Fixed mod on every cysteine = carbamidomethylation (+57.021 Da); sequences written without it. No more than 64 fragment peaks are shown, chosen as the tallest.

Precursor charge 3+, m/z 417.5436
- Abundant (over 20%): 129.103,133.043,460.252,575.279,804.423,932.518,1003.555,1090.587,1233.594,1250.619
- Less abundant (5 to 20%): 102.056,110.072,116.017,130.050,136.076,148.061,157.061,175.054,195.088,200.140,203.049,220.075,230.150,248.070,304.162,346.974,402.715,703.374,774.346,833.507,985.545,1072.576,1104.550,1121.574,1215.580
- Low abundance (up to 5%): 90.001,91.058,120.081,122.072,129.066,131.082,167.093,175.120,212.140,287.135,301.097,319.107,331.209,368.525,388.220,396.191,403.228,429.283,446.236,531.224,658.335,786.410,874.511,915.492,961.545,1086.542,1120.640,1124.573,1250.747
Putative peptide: CSAKTKDGVRE (prob. 0.99)
Modifications: only the fixed ones; Precursor error: +0.4 ppm; Share of listed intensity explained: 59%; Backbone bonds with an ion: 10 of 10; Source protein: Transforming protein RhoA (RHOA, P61586); Taxon: Homo sapiens; Precursor neutral mass: 1249.609 Da; Residues whose order the peaks leave open: none
Peak identities:
148.06  y1 +E
304.16  y2 +R
403.23  y3 +V
460.25  y4 +G
575.28  y5 +D
703.37  y6 +K
804.42  y7 +T
402.72  y7++
932.52  y8 +K
1003.56  y9 +A
1090.59  y10 +S
248.07  b2 +CS
319.11  b3 +A
396.19  b7++
130.05  y1-H2O
287.14  y2-NH3
786.41  y7-H2O
915.49  y8-NH3
985.55  y9-H2O
1072.58  y10-H2O
301.10  b3-H2O
531.22  b5-NH3
658.34  b6-H2O
774.35  b7-NH3
1086.54  b10-NH3
133.04  a1
220.08  a2
1250.62  precursor
200.14  AK internal
212.14  KT-H2O internal
230.15  KT internal
388.22  SAKT internal
429.28  AKTK internal
102.06  imm(E)

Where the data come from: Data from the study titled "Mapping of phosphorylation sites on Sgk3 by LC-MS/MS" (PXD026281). This one is from Homo sapiens. The sample: strain: HEK 293T cells (expression host); material: purified recombinant Sgk3 protein; extract: GluC digest. Protease used: Glu-C. The data come from Q Exactive. Multiply charged fragments may be listed at their singly charged m/z, since the data were charge-deconvoluted.